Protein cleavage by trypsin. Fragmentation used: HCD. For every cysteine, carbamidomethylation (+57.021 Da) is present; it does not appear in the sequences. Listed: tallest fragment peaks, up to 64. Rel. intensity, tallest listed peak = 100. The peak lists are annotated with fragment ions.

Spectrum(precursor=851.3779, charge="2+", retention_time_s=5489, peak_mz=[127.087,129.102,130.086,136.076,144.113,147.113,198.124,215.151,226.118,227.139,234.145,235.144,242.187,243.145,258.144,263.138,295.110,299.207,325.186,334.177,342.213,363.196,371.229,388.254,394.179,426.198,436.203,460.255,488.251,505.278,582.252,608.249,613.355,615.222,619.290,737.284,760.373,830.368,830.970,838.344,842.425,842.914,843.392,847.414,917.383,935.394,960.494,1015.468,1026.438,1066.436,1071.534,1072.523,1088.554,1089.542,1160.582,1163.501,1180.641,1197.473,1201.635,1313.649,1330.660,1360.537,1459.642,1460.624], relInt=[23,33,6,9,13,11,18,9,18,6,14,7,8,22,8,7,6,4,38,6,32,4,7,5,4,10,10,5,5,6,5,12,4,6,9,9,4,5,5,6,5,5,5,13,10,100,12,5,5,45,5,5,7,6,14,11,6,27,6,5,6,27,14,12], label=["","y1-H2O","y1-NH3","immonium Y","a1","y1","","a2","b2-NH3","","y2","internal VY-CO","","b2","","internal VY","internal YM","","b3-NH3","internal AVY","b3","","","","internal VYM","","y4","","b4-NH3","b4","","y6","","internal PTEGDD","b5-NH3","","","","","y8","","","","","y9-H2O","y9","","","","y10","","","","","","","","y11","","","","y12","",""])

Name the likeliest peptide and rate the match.
[+43.0058]-KAVYMMPTEGDDSSK
Conf.: firm
Probable co-eluting peptide: LKEELQLSDEQLQK, 2+, precursor 850.96. Ions: 242.187 = b2, 371.229 = b3, 388.254 = y3, 613.355 = b5, 847.414 = y7, 960.494 = y8, 1088.554 = y9, 1201.635 = y10, 1313.649 = b11